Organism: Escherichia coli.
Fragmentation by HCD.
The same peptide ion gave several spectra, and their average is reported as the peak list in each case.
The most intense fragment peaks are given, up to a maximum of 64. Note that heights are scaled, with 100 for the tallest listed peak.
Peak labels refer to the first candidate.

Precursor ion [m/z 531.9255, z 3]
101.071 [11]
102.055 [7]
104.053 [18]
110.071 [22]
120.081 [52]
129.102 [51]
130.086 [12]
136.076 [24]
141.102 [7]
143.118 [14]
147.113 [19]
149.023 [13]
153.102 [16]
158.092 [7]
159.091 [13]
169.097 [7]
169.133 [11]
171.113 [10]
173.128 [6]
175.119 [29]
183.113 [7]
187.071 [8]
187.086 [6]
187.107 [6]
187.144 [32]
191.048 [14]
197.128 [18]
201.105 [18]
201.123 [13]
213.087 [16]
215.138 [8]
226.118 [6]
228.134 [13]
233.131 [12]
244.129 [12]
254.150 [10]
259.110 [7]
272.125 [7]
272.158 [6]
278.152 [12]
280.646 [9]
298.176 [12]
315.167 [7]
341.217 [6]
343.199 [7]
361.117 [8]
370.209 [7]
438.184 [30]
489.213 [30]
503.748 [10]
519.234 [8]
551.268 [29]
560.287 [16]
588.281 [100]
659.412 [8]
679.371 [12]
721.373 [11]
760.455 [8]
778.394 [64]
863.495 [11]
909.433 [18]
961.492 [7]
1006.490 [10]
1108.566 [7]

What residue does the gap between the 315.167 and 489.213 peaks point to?
The peaks are 174.046 apart, matching methionine (M) with carbamylation with residue mass 174.046.

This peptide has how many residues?
Length: 14 residues.

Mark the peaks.
147.11 y1+, 278.15 y2+, 438.18 y3+, 551.27 y4+, 721.37 y6+, 778.39 y7+, 909.43 y8+, 1006.49 y9+, 503.75 y9++, 244.13 b2+, 315.17 b3+, 489.21 b4+, 588.28 b5+, 129.10 y1-H2O+, 130.09 y1-NH3+, 226.12 b2-H2O+, 560.29 a5+, 228.13 int GGL, 341.22 int GGLL, 361.12 int DAM(+43.01), 104.05 immonium M

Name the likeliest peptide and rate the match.
- KDAM(+43.01)VPMGGLLC(+57.02)MK (confidence 99%)

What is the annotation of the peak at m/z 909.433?
m/z 909.433 corresponds to y8+, i.e. the last 8 residues (MGGLLCMK), charge 1+.

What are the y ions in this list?
y1, y2, y3, y4, y6, y7, y8 and y9.

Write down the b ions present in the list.
b2, b3, b4 and b5.